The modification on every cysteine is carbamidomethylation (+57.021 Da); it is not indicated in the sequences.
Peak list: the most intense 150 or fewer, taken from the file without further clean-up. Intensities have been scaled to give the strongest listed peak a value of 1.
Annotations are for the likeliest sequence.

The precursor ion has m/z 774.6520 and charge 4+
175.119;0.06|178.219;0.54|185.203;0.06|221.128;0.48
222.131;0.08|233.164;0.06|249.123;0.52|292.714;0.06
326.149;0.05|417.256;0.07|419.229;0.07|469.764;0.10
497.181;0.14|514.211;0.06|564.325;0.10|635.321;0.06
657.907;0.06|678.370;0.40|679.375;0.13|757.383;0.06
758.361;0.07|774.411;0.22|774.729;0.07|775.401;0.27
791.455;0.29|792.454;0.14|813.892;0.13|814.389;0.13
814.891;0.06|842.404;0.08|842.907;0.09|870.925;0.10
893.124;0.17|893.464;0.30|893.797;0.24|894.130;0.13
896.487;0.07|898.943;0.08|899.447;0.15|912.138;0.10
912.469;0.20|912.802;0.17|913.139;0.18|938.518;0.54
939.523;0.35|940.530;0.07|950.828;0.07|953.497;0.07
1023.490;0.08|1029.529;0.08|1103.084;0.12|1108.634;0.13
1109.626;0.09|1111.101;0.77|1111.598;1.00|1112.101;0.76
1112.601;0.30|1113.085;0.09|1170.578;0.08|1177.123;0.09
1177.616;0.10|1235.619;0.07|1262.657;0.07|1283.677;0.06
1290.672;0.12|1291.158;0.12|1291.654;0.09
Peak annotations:
- 175.119: y1+
- 221.128: a2+
- 222.131: a2+ M+1
- 249.123: b2+
- 326.149: internal PGGN
- 417.256: y2+
- 419.229: b4+
- 469.764: y6++
- 564.325: y3+
- 678.370: y4+
- 679.375: y4+ M+1
- 791.455: y5+
- 792.454: y5+ M+1
- 893.124: y23+++
- 893.464: y23+++ M+1
- 893.797: y23+++ M+2
- 894.130: y23+++ M+3
- 912.138: y24+++
- 912.469: y24+++ M+1
- 912.802: y24+++ M+2
- 913.139: y24+++ M+3
- 938.518: y6+
- 939.523: y6+ M+1
- 940.530: y6+ M+2
- 1108.634: y8+
- 1111.101: y18++
- 1111.598: y18++ M+1
- 1112.101: y18++ M+2
- 1112.601: y18++ M+3
- 1290.672: y22++
First choice: TFIGPGGNMPGYLRPETAQGIFLNFK(gg)R, probability 90%
Mods: a diglycine remnant of ubiquitin on K26 | Monoisotopic mass: 3094.5811 Da | Mass error: -0.7 ppm | Bonds covered: 12 of 26 | Residues whose order the peaks leave open: T1-F2, G6-M9, P10-Q19, G20-I21

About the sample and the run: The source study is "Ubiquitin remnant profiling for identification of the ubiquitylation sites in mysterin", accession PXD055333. Organism of origin: Homo sapiens. The sample: strain: HEK293T; material: cells; genotype: mysterin RING finger mutant (H4014N) overexpression; extract: K-ε-GG ubiquitin remnant peptide enrichment. Enzyme: trypsin. Fragmentation: HCD; instrument: Orbitrap Fusion Lumos.